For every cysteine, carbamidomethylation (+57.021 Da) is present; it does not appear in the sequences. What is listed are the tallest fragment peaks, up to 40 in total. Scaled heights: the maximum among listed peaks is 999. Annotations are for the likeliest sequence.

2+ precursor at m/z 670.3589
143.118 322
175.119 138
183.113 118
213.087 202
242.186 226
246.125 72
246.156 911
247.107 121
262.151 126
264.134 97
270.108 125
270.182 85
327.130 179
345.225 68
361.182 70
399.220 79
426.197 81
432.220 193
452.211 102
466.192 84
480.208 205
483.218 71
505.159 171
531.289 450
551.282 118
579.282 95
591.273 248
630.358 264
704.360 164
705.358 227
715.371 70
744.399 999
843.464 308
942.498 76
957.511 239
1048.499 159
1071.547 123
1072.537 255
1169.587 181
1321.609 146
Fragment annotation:
mz,ion
175.119,y1
246.156,y2
361.182,y3
432.220,y4
531.289,y5
630.358,y6
744.399,y7
843.464,y8
957.511,y9
1072.537,y10
1169.587,y11
480.208,b5-NH3
579.282,b6-NH3
143.118,a2
213.087,internal-PD
270.108,internal-GPD
270.182,internal-VVA
327.130,internal-PDN
426.197,internal-PDNV
Candidate sequences:
1) LGPDNVNVVADAR: probable
Modified residues: none
Molecular formula: C56H94N18O20
Calculated mass: 1338.6892 Da
Precursor error: +10.5 ppm
Matched intensity: 67%
Bonds covered: 11 of 12
Observed mass: 1338.703 Da
Order taken from the database: L1-G2

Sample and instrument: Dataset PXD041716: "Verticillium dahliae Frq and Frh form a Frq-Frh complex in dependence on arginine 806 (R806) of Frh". Sample origin: Verticillium dahliae JR2. The study tests whether the clock proteins Frq and Frh of the plant pathogenic fungus Verticillium dahliae form a complex, and whether this depends on arginine 806 of Frh. GFP pull-downs from strains expressing Frh-GFP or Frh(R806H)-GFP were compared with a wild-type control carrying free GFP, in three biological replicates. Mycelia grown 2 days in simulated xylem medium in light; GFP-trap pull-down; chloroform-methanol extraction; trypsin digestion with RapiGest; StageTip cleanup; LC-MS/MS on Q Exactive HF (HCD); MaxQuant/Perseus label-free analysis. Recorded for this sample: strain: JR2; material: mycelium; medium: simulated xylem medium; time: 2 days; extract: GFP pull-down eluate. Proteolysis: trypsin. Mass spectrometer used: Q Exactive HF. Where isotope peaks gave a fragment's charge, it was converted to its singly charged m/z.